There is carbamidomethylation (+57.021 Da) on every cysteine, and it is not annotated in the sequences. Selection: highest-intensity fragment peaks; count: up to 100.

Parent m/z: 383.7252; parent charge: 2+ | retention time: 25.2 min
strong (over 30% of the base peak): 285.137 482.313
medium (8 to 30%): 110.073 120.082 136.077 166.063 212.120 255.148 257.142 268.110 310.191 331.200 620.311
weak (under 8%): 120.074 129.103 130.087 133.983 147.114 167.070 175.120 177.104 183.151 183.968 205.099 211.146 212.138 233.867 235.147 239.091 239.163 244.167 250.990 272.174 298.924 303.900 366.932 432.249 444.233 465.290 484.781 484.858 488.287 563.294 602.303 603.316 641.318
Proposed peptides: {"FHPLPR": "probable"}
Modified residues: none
Elemental formula: C37H55N11O7
Precursor error: +9.5 ppm
Intensity explained: 65%
Cleavages seen: 4 of 5
Neutral mass: 765.436 Da
Matched peaks:
* 482.313 = y4+
* 285.137 = b2+
* 120.082 = immonium F
* 257.142 = a2+
* 110.073 = immonium H
* 255.148 = y2-NH3+
* 310.191 = y5++
* 272.174 = y2+
* 175.120 = y1+
* 465.290 = y4-NH3+
* 183.151 = int PL-CO
* 211.146 = int PL

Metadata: The specimen is from Homo sapiens. Enzymatic digestion was performed using trypsin. Fragmented by HCD.